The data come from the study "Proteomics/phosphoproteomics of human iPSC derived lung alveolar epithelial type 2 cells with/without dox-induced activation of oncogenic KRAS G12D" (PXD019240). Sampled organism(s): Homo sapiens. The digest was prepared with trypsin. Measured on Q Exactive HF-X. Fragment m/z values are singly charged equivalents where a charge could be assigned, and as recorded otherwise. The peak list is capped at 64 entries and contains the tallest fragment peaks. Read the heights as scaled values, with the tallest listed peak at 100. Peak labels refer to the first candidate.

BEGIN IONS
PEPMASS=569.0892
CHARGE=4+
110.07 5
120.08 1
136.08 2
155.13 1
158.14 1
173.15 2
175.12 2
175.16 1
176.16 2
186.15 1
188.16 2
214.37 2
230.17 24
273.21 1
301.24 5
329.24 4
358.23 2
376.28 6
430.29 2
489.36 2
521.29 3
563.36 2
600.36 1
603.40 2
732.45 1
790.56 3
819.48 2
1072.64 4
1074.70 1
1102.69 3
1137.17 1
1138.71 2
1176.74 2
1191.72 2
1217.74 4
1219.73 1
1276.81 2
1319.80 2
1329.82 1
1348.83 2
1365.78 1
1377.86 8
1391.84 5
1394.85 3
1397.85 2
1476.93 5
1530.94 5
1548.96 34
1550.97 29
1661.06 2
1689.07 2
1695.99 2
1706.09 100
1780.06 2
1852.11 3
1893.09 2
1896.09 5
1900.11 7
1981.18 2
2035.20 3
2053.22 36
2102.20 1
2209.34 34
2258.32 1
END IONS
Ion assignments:
376.28: y1 +K[TMT6plex]
358.23: b1 +[TMT6plex]-Q
600.36: b3 +LE
1072.64: b5 +K[TMT6plex]D
1852.11: y10-CH4SO
1137.17: precursor 2+
120.08: imm F
230.17: tag ion
Candidates:
1. [TMT6plex]-QLEK[TMT6plex]DFSSM[Oxidation]K[TMT6plex]K[TMT6plex], probability 0.90
Calculated monoisotopic mass: 2272.3272 Da
Precursor mass error: +0.2 ppm
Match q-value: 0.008
Precursor neutral mass: 2272.328 Da